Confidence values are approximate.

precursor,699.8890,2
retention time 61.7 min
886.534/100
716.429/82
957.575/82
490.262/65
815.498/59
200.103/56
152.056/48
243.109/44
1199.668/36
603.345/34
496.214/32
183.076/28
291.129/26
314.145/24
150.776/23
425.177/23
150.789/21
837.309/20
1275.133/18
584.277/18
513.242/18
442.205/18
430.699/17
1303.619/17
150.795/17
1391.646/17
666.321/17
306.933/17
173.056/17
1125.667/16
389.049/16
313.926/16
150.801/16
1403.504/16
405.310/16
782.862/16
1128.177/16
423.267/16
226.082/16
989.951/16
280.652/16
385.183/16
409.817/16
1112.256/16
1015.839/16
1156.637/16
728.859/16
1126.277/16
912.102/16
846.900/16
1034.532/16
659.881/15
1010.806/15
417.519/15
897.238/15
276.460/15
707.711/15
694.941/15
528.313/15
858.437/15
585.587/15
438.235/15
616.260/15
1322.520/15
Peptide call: AQNQAAVLLSAGQK
Confidence: 99%
Lower-ranked matches: n/a
Calculated monoisotopic mass: 1397.7627 Da; Share of listed intensity explained: 49%; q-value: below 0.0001; Protein: ATP-dependent Clp protease proteolytic subunit (CHLRE_14g619100v5, A0A2K3CXW8); Taxon: Chlamydomonas reinhardtii
Fragment ions:
886.534/100 y9
716.429/82 y7
957.575/82 y10
490.262/65 y5
815.498/59 y8
200.103/56 b2
152.056/48 ?
243.109/44 int. QN
1199.668/36 y12
603.345/34 y6
496.214/32 b5-NH3
183.076/28 b2-NH3
291.129/26 ?
314.145/24 b3
150.776/23 ?
425.177/23 b4-NH3
150.789/21 ?
837.309/20 ?
1275.133/18 ?
584.277/18 b6
513.242/18 b5
442.205/18 b4
430.699/17 ?
1303.619/17 ?
150.795/17 ?
1391.646/17 ?
666.321/17 b7-NH3
306.933/17 ?
173.056/17 ?
1125.667/16 ?
389.049/16 ?
313.926/16 ?
150.801/16 ?
1403.504/16 ?
405.310/16 ?
782.862/16 ?
1128.177/16 ?
423.267/16 ?
226.082/16 ?
989.951/16 ?
280.652/16 ?
385.183/16 int. NQAA
409.817/16 ?
1112.256/16 ?
1015.839/16 ?
1156.637/16 ?
728.859/16 ?
1126.277/16 ?
912.102/16 ?
846.900/16 ?
1034.532/16 ?
659.881/15 ?
1010.806/15 ?
417.519/15 ?
897.238/15 ?
276.460/15 ?
707.711/15 ?
694.941/15 ?
528.313/15 ?
858.437/15 ?
585.587/15 ?
438.235/15 ?
616.260/15 ?
1322.520/15 ?

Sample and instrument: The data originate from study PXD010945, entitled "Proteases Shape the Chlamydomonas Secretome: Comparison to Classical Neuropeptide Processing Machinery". The sample was obtained from Chlamydomonas reinhardtii. The sample: material: soluble secretome of mating gametes; extract: SDS-PAGE gel slice, tryptic digest. The proteins were cleaved with trypsin. Acquired on Orbitrap Fusion.